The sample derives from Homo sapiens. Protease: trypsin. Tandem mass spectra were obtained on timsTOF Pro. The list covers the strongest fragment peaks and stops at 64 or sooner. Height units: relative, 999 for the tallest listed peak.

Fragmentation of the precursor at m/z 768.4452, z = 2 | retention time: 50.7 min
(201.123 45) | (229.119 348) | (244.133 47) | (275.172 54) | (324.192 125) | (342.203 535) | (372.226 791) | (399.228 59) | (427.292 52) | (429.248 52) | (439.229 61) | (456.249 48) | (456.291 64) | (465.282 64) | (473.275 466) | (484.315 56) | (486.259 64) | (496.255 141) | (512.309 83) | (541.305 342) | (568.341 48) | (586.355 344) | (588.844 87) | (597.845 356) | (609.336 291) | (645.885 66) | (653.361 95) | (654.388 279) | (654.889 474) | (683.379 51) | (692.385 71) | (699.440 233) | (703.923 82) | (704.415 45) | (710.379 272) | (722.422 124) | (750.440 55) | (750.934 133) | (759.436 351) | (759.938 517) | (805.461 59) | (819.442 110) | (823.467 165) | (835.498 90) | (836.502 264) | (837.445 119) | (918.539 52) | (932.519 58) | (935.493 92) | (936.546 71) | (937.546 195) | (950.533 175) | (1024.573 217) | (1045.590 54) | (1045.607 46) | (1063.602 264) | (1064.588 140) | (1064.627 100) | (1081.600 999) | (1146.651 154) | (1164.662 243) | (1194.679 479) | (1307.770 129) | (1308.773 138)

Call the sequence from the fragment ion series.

The 2+ precursor ion, m/z 768.4452, has neutral mass 1534.876 Da.

y ions, from the C-terminus, starting at water plus a proton (19.018):
y2 275.172: +256.154 = a gap (could be K + Q, in either order)
y3 372.226: +97.054 = P
y4 473.275: +101.049 = T
y5 586.355: +113.080 = L/I
y6 699.440: +113.085 = L/I
y7 836.502: +137.062 = H
y8 937.546: +101.044 = T
y9 1024.573: +87.027 = S
y10 1081.600: +57.027 = G
y11 1194.679: +113.079 = L/I
y12 1307.770: +113.091 = L/I
From the end of the y ladder to the whole peptide (MH+): 228.11 = a gap (could be D + L/I, or E + V, or M + P, in either order)

b ions, from the N-terminus, starting at a proton (1.007):
b2 229.119: +228.112 = a gap (could be D + L/I, or E + V, or M + P, in either order)
b3 342.203: +113.084 = L/I
b5 512.309: +170.106 = a gap (could be A + V, or G + L/I, in either order)
b? 837.445: +325.136 = a gap (residues unknown)
b? 950.533: +113.088 = L/I
b? 1164.662: +214.129 = a gap (could be L/I + T, in either order)
(MH+ - H2O) less the final b ion: 353.21 = a gap (residues unknown)

Partial sequence: [228.112 Da]LLGSTHLLTP[256.154 Da]. Each L may be isoleucine.

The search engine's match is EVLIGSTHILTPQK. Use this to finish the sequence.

The gap of 228.112 is EV, calculated 228.111.
The gap of 256.154 is QK, calculated 256.154.
The whole peptide comes to 1534.872 Da, against 1534.876 measured.

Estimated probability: 0.99
Identified fragments: 201.123 [a(2)], 229.119 [b(2)], 275.172 [y(2)], 324.192 [b(3)-18], 342.203 [b(3)], 372.226 [y(3)], 439.229 [int STHI], 456.249 [y(4)-17], 465.282 [int THIL], 473.275 [y(4)], 484.315 [a(5)], 512.309 [b(5)], 541.305 [y(10)^2+], 568.341 [y(5)-18], 586.355 [y(5)], 588.844 [y(11)-18^2+], 597.845 [y(11)^2+], 654.388 [y(12)^2+], 699.440 [y(6)], 703.923 [y(13)^2+], 759.436 [precursor-18^2+], 759.938 [precursor-17^2+], 819.442 [b(8)-18], 836.502 [y(7)], 837.445 [b(8)], 932.519 [b(9)-18], 937.546 [y(8)], 950.533 [b(9)], 1024.573 [y(9)], 1045.607 [b(10)-18], 1081.600 [y(10)], 1146.651 [b(11)-18], 1164.662 [b(11)], 1194.679 [y(11)], 1307.770 [y(12)], 1308.773 [y(12) iso1]